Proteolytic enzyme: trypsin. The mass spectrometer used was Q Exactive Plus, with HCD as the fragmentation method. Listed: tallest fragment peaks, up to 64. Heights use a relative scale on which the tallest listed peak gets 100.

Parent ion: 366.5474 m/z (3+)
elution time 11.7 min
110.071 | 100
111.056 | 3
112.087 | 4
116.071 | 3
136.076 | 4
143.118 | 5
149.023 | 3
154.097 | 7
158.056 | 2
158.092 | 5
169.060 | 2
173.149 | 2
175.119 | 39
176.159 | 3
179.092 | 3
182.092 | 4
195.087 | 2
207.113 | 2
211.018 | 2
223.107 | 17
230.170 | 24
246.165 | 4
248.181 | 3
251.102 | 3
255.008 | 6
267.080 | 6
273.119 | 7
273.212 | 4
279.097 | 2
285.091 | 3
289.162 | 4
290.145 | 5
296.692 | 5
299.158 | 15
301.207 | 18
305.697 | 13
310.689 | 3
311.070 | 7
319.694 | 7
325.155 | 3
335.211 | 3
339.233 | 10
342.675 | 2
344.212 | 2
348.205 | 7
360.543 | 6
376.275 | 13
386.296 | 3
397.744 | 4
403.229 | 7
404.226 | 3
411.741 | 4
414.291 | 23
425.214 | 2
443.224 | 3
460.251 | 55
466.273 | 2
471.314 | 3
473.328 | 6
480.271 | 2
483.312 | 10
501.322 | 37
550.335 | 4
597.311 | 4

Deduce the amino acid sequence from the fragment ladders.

The precursor at m/z 366.5474 with charge 3+ has a neutral mass of 1096.620 Da.

y ladder (C-terminus first), start = water + proton (19.018):
y1 175.119: +156.101 = R
y2 290.145: +115.026 = D
y3 403.229: +113.084 = L/I
y4 460.251: +57.022 = G
y5 597.311: +137.060 = H
Beyond the last y ion, up to the whole peptide (MH+): 500.32 = a stretch that the mass alone does not identify

b series, reading in from the N-terminus, initial value a proton (1.007):
b1 301.207: +300.200 = A with the terminal +229.16
b2 414.291: +113.084 = L/I
b3 501.322: +87.031 = S

The peptide assignment is [TMT6plex]-ALSHGIDR, for which the calculated mass is 1096.619 Da. These steps cannot tell L from I.

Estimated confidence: almost certain
Interpreted peaks: 110.071 imm. H, 112.087 imm. R-17, 158.092 y1-17, 175.119 y1, 195.087 HG internal, 230.170 whole tag, 273.119 y2-17, 273.212 a1, 290.145 y2, 299.158 y5(2+), 301.207 b1, 310.689 b4-18(2+), 319.694 b4(2+), 342.675 y6(2+), 348.205 b5(2+), 360.543 parent-18(3+), 386.296 a2, 403.229 y3, 414.291 b2, 443.224 y4-17, 460.251 y4, 473.328 a3, 483.312 b3-18, 501.322 b3, 597.311 y5